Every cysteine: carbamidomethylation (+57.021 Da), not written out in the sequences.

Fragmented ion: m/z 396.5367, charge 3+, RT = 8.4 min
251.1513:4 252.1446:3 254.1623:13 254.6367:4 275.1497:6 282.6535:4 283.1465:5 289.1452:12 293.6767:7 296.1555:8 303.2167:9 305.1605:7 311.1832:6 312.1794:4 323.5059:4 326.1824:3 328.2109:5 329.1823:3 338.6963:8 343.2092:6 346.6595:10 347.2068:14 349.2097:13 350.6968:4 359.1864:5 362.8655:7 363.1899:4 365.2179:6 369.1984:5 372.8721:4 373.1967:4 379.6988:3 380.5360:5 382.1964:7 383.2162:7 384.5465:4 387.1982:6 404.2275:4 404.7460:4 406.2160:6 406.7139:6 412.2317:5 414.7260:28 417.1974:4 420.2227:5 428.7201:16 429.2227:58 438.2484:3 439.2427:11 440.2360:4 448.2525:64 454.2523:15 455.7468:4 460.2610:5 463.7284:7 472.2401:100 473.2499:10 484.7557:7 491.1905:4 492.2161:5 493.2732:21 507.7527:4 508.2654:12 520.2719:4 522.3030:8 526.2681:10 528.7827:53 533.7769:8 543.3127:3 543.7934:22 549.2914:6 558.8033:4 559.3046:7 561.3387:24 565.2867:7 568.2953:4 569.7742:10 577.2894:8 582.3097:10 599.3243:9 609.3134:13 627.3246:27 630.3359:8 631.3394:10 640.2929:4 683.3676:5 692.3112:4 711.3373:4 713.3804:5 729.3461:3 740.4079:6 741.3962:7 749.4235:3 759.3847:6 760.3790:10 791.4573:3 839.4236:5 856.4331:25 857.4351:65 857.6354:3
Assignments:
472.2401 y8++
528.7827 y9++
414.7260 y7++
463.7284 y8-NH3++
293.6767 y5++
343.2092 y3+
406.7139 y7-NH3++ 13C
406.2160 y7-NH3++
412.2317 int. SRPA
520.2719 y9-NH3++
350.6968 y6++
326.1824 y3-NH3+
ID: MIDQNSRPAR
ID confidence: secure, 99%
Precursor mass error: +0.5 ppm
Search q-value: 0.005
From protein: FHA domain protein (MXAN_3104, Q1D7R6)
Taxon: Myxococcus xanthus
Precursor neutral mass: 1186.588 Da
Likely also present: VTKPEAGHFAK/3 at m/z 395.55, with y3+ 365.2179, y6+ 630.3359, y7+ 759.3847, y8+ 856.4331

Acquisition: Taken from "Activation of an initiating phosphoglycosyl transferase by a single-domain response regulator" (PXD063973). Sample origin: Myxococcus xanthus DK 1622. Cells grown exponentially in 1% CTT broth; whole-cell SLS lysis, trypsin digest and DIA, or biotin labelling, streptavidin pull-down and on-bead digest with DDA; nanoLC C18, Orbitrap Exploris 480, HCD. The sample: strain: DK1622 background; material: cells. Protease for the digest: trypsin. Which instrument and fragmentation? Orbitrap Exploris 480 and HCD.